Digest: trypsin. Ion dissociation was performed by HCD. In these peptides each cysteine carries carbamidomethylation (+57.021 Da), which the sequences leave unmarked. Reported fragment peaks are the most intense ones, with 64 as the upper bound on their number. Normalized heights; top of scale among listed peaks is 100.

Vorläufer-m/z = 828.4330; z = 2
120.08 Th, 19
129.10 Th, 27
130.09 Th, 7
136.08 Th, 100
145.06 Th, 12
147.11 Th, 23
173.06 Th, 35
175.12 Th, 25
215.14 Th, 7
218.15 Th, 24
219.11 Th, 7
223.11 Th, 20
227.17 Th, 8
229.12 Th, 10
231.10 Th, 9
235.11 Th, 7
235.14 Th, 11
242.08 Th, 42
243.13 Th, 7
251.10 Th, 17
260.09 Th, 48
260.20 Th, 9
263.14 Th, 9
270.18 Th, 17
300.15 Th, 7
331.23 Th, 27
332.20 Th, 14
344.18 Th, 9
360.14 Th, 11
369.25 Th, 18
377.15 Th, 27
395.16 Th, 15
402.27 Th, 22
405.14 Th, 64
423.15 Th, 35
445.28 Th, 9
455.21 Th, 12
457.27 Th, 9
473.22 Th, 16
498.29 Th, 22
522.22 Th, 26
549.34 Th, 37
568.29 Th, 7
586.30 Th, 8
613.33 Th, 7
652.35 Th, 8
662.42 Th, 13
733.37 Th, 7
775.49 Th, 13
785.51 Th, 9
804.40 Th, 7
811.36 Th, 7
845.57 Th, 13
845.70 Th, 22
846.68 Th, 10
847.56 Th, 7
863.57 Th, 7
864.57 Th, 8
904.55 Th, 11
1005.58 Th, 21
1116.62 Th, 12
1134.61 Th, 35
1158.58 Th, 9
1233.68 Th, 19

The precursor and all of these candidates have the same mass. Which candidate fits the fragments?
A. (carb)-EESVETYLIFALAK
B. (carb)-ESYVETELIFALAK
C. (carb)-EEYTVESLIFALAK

B, peptide (carb)-ESYVETELIFALAK. Per candidate, the matched b and y ions number 8 for A, 11 for B and 8 for C.

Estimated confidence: very strong
Peaks accounted for:
  147.11 y1 +K
  218.15 y2 +A
  331.23 y3 +L
  402.27 y4 +A
  549.34 y5 +F
  662.42 y6 +I
  904.55 y8 +EL
  173.06 b1 +(carb)-E
  260.09 b2 +S
  423.15 b3 +Y
  522.22 b4 +V
  129.10 y1-H2O
  130.09 y1-NH3
  1116.62 y10-H2O
  242.08 b2-H2O
  405.14 b3-H2O
  145.06 a1
  395.16 a3
  215.14 EL-CO internal
  219.11 FA internal
  223.11 SY-CO internal
  227.17 LI internal
  229.12 VE internal
  231.10 ET internal
  235.14 YV-CO internal
  243.13 EL internal
  251.10 SY internal
  263.14 YV internal
  332.20 IFA internal
  344.18 TEL internal
  360.14 ETE internal
  445.28 LIFA internal
  457.27 TELI internal
  473.22 ETEL internal
  120.08 immonium F
  136.08 immonium Y